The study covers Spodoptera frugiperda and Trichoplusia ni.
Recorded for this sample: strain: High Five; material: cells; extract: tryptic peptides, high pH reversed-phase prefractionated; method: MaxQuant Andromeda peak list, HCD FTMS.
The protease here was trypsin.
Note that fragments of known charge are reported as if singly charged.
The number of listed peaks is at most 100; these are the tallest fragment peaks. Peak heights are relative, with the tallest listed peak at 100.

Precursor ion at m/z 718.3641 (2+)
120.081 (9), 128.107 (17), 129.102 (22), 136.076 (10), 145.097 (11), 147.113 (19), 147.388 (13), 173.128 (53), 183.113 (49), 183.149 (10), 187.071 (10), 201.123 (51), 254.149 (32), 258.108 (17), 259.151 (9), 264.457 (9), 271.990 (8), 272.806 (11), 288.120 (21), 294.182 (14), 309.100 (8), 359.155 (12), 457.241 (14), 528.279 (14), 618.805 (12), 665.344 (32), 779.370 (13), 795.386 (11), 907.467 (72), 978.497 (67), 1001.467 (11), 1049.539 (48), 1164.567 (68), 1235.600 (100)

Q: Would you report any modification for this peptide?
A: Modifications to report: none.

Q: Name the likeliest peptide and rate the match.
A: VTADAALEHAYFK, high

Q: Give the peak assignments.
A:
  120.081 immonium F
  129.102 y1-18
  136.076 immonium Y
  147.113 y1
  173.128 a2
  183.113 b2-18
  187.071 int. AD
  201.123 b2
  254.149 b3-18
  258.108 int. ADA
  288.120 int. TAD
  294.182 y2
  359.155 int. TADA
  457.241 y3
  528.279 y4
  665.344 y5
  907.467 y7
  978.497 y8
  1049.539 y9
  1164.567 y10
  1235.600 y11